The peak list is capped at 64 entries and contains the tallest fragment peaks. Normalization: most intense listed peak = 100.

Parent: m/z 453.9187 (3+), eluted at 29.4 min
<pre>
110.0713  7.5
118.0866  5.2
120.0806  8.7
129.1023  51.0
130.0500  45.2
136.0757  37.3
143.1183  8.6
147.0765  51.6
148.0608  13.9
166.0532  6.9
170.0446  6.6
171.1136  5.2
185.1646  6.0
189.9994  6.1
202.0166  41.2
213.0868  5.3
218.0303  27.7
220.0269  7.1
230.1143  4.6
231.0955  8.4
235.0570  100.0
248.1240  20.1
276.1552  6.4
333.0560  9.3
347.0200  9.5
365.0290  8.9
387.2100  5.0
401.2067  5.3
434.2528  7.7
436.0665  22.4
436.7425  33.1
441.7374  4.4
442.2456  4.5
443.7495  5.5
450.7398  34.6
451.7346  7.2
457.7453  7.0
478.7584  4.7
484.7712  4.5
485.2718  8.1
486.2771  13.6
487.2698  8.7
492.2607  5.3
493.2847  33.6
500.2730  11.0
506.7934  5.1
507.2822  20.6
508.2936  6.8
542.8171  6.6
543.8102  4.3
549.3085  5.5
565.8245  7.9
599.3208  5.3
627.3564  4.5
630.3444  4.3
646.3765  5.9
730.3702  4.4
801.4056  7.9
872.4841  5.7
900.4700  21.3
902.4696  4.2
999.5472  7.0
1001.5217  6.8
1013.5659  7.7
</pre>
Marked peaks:
y1	147.0765
y2	248.1240
b2	171.1136
b6	627.3564
b7	730.3702
b8	801.4056
b8++	401.2067
b9	900.4700
b9++	450.7398
b10	1013.5659
b10++	507.2822
y1-NH3	130.0500
y2-H2O	230.1143
y2-NH3	231.0955
b9-H2O++	441.7374
a2	143.1183
a9	872.4841
Peptide: AVRGKDCAVIVTQ
Posterior probability: 0.99
Alternatives: none close
PTMs: none
Chemical formula: C57H102N18O18S
Monoisotopic mass: 1358.7340 Da
Mass error: +0.2 ppm
Intensity explained: 30%
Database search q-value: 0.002
Protein: Proteasome subunit alpha type-6 (PSMA6, P60900)
Residues: 41-53
Residues the ladder does not order: A1-V2, R3-D6

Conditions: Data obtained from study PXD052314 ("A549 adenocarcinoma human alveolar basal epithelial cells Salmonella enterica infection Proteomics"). Species in the dataset: Escherichia coli and Homo sapiens. The sample: strain: A549; material: cells. These are peptides measured without any protease digest. Peptides were fragmented with HCD and the spectra were recorded on Orbitrap Exploris 480.